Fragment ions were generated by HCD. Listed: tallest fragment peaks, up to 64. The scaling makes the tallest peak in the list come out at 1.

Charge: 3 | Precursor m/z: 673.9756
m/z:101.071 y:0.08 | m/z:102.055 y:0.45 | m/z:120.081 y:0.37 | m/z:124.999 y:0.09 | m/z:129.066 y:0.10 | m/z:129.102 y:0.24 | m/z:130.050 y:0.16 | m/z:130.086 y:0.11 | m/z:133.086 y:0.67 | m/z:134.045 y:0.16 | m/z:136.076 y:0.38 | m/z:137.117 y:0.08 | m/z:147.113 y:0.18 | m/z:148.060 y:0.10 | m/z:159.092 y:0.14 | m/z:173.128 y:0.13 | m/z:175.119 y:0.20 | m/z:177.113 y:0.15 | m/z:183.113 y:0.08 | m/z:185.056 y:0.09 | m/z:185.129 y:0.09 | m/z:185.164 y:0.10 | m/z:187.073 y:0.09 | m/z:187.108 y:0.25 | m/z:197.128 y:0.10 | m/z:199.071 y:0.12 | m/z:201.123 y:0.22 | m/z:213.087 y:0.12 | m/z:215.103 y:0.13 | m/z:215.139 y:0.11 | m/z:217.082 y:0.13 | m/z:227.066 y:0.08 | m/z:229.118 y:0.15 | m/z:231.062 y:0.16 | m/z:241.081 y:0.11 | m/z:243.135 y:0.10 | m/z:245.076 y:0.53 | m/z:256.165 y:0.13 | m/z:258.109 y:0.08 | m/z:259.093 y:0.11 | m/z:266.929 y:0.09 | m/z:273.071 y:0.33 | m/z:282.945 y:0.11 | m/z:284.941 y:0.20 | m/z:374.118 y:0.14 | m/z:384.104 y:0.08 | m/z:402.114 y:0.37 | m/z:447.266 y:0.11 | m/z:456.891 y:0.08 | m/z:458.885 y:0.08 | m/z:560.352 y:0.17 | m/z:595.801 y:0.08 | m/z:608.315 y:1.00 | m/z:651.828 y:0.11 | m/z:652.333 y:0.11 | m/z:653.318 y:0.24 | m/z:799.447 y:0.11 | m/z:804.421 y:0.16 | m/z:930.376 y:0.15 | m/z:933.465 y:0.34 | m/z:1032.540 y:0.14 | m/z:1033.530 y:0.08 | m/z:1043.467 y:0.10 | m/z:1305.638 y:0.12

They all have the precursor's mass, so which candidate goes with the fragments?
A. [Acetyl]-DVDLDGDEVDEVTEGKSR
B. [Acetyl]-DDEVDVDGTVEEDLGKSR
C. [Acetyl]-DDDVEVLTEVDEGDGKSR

Candidate B. Looking at matched b and y ions, we get 2 for A, 11 for B and 5 for C.

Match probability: 0.99
Identified fragments:
mz,ion
102.055,Imm-E
130.050,a1
175.119,y1
245.076,a2
273.071,b2
374.118,a3
384.104,b3-H2O
402.114,b3
447.266,y4
560.352,y5
595.801,y11++
653.318,y12++
804.421,y7
933.465,y8
1032.540,y9
1305.638,y12